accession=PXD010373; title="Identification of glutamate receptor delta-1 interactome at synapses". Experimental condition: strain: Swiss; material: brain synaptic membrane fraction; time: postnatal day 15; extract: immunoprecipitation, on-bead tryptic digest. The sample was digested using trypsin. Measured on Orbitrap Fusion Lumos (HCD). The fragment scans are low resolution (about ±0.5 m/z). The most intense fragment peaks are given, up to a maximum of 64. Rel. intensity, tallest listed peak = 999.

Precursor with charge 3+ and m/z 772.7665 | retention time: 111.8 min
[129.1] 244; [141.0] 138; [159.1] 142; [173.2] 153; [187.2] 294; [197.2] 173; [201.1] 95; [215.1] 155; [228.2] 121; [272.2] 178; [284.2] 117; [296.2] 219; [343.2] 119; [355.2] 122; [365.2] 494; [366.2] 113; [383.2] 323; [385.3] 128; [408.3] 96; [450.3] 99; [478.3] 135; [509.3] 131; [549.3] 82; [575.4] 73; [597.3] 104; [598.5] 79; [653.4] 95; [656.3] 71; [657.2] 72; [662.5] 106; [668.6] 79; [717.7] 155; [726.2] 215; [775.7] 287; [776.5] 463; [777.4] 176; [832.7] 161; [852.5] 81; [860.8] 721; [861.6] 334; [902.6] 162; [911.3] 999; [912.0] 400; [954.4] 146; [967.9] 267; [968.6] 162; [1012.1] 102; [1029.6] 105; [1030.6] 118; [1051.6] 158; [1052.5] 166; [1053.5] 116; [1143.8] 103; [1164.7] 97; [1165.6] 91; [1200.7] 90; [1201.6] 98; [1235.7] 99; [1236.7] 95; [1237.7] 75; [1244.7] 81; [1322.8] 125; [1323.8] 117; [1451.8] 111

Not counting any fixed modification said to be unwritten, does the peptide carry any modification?
Yes. The peptide carries the following: cyclisation to pyroglutamate on the N-terminus.

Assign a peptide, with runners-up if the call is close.
  (pyro)-QIASLTGLVQSALFKGPITSSSK	0.99

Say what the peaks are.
{"y18++": 911.3, "y17++": 860.8, "b4-H2O+": 365.2, "y8+": 776.5, "b4+": 383.2, "y15++": 775.7, "y19++": 967.9, "y1-H2O+": 129.1, "b3+": 296.2, "y14++": 726.2, "y8+ M+1": 777.4, "a2+": 197.2, "y10+": 1051.6, "b5-H2O+": 478.3, "y5+": 509.3, "y13+": 1322.8, "y13+ M+1": 1323.8, "b4-H2O+ M+1": 366.2, "b6+": 597.3, "y12+": 1235.7, "y11+": 1164.7, "y4+": 408.3, "y12+ M+1": 1236.7, "y11+ M+1": 1165.6, "y20-H2O+++": 668.6}

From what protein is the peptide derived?
Sickle tail protein (Skt, A2AQ25), residues 569 to 591; number of other genes with the same peptide: 1.

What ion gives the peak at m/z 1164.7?
mz=1164.7; ion=y11+; description=the last 11 residues (LFKGPITSSSK), charge 1+